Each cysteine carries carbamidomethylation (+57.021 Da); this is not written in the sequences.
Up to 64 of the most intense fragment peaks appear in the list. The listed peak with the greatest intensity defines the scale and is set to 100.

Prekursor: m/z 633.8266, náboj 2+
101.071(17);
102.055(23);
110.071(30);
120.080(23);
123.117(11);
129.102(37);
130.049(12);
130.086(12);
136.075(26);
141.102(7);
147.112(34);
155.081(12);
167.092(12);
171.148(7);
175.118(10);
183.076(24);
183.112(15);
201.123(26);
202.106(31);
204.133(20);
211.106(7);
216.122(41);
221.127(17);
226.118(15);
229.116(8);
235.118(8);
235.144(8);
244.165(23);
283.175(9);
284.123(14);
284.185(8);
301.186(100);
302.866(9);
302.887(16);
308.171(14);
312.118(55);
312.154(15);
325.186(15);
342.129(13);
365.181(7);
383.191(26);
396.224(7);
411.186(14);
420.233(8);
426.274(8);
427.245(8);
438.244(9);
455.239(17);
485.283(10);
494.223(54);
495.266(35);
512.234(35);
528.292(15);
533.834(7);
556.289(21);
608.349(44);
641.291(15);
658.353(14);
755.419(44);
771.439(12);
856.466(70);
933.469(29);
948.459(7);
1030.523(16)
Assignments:
101.071	imm. Q
102.055	imm. E
110.071	imm. H
120.080	imm. F
129.102	y1-18
130.086	y1-17
147.112	y1
155.081	a2
183.076	b2
183.112	internal VT-18
201.123	internal VT
204.133	y2
211.106	internal EV-18
229.116	internal EV
235.118	internal HP
283.175	y3-18
284.123	a3
301.186	y3
308.171	internal LGH
312.118	b3
383.191	a4
411.186	b4
420.233	y4-18
438.244	y4
455.239	internal FLGH
494.223	b5-18
495.266	y5
512.234	b5
608.349	y6
641.291	b6-18
755.419	y7
856.466	y8
948.459	b9-18
Proposed peptide: (pyro)-QAEVTFLGHPGK
Confidence: 99%
Mods: cyclisation to pyroglutamate on the N-terminus
Chemical formula: C58H87N15O17
Monoisotopic mass: 1265.6404 Da
Matched intensity: 66%
Cleavages seen: 10 of 11
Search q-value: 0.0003
From protein: Nidogen-1 (Nid1, P10493)
Protein positions: 517-528
Measured neutral mass: 1265.639 Da
Stretches of unproven order: Q1-A2
Likely interfering peptide: APQVYVLPPPAEEMTKK, charge 3, m/z 633.34; its peaks: b4 396.224, b6 658.353, b7 771.439, y8 933.469, y9 1030.523

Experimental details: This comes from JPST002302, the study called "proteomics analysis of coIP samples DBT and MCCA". Source organism: Mus musculus. Conditions of this sample: genotype: wild type; treatment: IgG control pull-down. Peptides were generated by digestion with trypsin. Mass spectrometer Q Exactive, fragmentation HCD.